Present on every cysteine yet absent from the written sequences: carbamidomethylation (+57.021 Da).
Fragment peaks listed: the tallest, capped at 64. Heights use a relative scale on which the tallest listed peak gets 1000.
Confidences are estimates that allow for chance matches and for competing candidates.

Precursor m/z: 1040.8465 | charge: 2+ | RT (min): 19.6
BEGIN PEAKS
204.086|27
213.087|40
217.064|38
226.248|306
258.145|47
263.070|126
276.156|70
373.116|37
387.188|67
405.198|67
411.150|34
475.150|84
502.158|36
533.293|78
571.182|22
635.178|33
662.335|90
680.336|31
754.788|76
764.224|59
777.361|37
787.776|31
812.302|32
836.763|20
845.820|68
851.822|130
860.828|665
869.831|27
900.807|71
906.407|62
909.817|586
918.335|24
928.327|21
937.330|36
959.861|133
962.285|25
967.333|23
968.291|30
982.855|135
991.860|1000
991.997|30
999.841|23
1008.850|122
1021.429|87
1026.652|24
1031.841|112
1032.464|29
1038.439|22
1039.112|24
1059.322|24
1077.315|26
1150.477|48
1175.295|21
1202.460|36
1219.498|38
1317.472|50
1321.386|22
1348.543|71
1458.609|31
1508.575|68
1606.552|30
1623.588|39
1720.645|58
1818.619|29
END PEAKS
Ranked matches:
  M(ox)DPDCES(ph)EDEDEKEEK (confidence 99%)
Residues whose order the peaks leave open: P3-D4, E15-K16
Interpreted peaks: 276.156 is y2, 405.198 is y3, 533.293 is y4, 662.335 is y5, 777.361 is y6, 906.407 is y7, 1021.429 is y8, 1150.477 is y9, 1317.472 is y10, 1606.552 is y12, 1818.619 is y14, 909.817 is y14^2+, 967.333 is y15^2+, 263.070 is b2, 475.150 is b4, 635.178 is b5, 764.224 is b6, 1175.295 is b9, 258.145 is y2-18, 387.188 is y3-18, 1219.498 is y10-98, 1348.543 is y11-98, 1508.575 is y12-98, 754.788 is y12-98^2+, 1623.588 is y13-98, 812.302 is y13-98^2+, 1720.645 is y14-98, 860.828 is y14-98^2+, 900.807 is y14-18^2+, 918.335 is y15-98^2+, 411.150 is b4-64, 571.182 is b5-64, 962.285 is b8-98, 1077.315 is b9-98, 1321.386 is b11-98, 991.860 is precursor-98^2+, 1008.850 is precursor-64^2+, 1031.841 is precursor-18^2+, 213.087 is internal-DP, 373.116 is internal-PDC, 502.158 is internal-PDCE

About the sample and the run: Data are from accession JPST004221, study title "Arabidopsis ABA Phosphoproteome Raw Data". Sample source (organism): Arabidopsis thaliana. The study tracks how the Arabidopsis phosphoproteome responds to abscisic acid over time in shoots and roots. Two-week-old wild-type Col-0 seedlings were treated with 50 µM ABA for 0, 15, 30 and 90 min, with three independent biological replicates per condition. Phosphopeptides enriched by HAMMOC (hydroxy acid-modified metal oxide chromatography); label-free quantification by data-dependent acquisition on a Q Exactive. Experimental condition: strain: Col-0; genotype: wild type; material: shoot; treatment: abscisic acid (ABA); dose: 50 µM; time: 90 min; extract: phosphopeptide enrichment (HAMMOC). Protein digestion was performed with trypsin. Fragmentation by HCD; spectra measured on Q Exactive.